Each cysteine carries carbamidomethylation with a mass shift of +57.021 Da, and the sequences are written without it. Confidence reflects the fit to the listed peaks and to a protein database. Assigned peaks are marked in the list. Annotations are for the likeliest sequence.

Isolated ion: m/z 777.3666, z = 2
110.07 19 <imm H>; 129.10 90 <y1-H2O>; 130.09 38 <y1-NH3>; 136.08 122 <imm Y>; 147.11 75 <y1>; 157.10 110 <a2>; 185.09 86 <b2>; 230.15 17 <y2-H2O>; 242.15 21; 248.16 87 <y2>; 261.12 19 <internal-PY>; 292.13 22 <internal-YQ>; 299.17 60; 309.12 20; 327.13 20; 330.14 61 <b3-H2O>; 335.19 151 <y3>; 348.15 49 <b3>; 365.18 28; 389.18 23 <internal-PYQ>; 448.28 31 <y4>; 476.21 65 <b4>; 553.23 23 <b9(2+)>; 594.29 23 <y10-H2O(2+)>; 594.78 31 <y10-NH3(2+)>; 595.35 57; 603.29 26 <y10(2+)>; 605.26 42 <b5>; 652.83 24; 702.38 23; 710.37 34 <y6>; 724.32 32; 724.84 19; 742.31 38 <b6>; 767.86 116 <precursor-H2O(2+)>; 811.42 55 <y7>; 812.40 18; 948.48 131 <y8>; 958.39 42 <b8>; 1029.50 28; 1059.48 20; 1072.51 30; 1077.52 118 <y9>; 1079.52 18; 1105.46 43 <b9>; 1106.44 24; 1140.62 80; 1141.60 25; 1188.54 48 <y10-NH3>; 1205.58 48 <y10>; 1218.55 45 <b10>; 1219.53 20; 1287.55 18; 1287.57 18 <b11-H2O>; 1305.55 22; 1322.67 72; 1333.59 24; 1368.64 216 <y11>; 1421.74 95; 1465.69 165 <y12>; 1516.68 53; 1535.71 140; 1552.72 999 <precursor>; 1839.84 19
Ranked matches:
  SPYQEHTDFLSTK isolated at M+1: 90%
Modifications: none
Calculated monoisotopic mass: 1551.7205 Da
Matched intensity: 77%
Neutral mass: 1552.719 Da (M+1 peak)

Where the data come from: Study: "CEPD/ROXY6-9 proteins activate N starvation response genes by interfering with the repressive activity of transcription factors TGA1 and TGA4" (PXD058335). The sample analysed here came from Arabidopsis thaliana. Roots labeled with 150 µM biotin for 1 h; streptavidin bead enrichment of biotinylated proteins, SDS-PAGE in-gel trypsin digest, C18 StageTip cleanup; nanoLC-MS/MS on Q Exactive HF, DDA top10 HCD. The sample: strain: Col-0; material: root; treatment: biotin 150 µM, 1 h; extract: streptavidin pull-down of biotinylated proteins. Cleaved with trypsin. Instrument used: Q Exactive HF. The peak lists were processed by MaxQuant, which moves fragments of known charge to their 1+ m/z.